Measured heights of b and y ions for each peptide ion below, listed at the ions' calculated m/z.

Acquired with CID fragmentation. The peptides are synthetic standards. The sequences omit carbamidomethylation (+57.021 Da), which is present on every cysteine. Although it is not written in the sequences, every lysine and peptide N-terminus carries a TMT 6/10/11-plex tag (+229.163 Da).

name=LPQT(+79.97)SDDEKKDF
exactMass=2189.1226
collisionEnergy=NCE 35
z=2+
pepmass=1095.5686
Peak|Product m/z|rel. int. %|assignment
1|343.254|14|b1+
2|440.307|3|b2+
3|568.366|4|b3+
4|620.353|4|y6++
5|638.371|4|y3+
6|677.866|3|y7++
7|721.382|5|y8++
8|749.380|6|b4+
9|811.889|5|y9++
10|836.412|5|b5+
11|875.919|100|y10++
12|924.445|42|y11++
13|951.439|24|b6+
14|955.516|12|b10++
15|995.629|17|y4+
16|1013.029|87|b11++
17|1066.466|29|b7+
18|1124.672|38|y5+
19|1195.508|5|b8+
20|1239.698|31|y6+
21|1354.725|6|y7+
22|1441.757|30|y8+
23|1552.766|3|b9+
24|1622.771|1|y9+
25|1750.830|15|y10+
26|1847.883|10|y11+
END

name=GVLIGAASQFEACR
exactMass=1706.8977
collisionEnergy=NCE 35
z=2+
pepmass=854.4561
Peak|Product m/z|rel. int. %|assignment
1|287.192|14|b1+
2|335.150|2|y2+
3|386.260|37|b2+
4|406.187|13|y3+
5|499.344|59|b3+
6|535.229|2|y4+
7|612.428|38|b4+
8|669.450|22|b5+
9|682.298|7|y5+
10|740.487|22|b6+
11|810.356|5|y6+
12|811.524|22|b7+
13|897.388|17|y7+
14|898.556|13|b8+
15|968.425|20|y8+
16|1026.615|9|b9+
17|1039.463|13|y9+
18|1096.484|100|y10+
19|1173.683|7|b10+
20|1209.568|37|y11+
21|1302.725|16|b11+
22|1322.652|31|y12+
23|1373.763|6|b12+
24|1421.721|5|y13+
25|1533.793|5|b13+
END

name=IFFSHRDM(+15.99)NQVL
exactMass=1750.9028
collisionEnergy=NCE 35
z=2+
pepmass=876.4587
Peak|Product m/z|rel. int. %|assignment
1|343.254|13|b1+
2|490.323|10|b2+
3|558.267|1|y9++
4|566.809|15|b7++
5|620.307|2|y5+
6|631.801|4|y10++
7|637.391|10|b3+
8|640.326|4|b8++
9|697.348|9|b9++
10|705.335|3|y11++
11|724.423|9|b4+
12|735.334|1|y6+
13|761.377|59|b10++
14|810.911|100|b11++
15|861.482|7|b5+
16|891.435|4|y7+
17|1017.583|6|b6+
18|1028.494|6|y8+
19|1115.526|9|y9+
20|1132.610|19|b7+
21|1262.595|8|y10+
22|1279.646|2|b8+
23|1409.663|16|y11+
END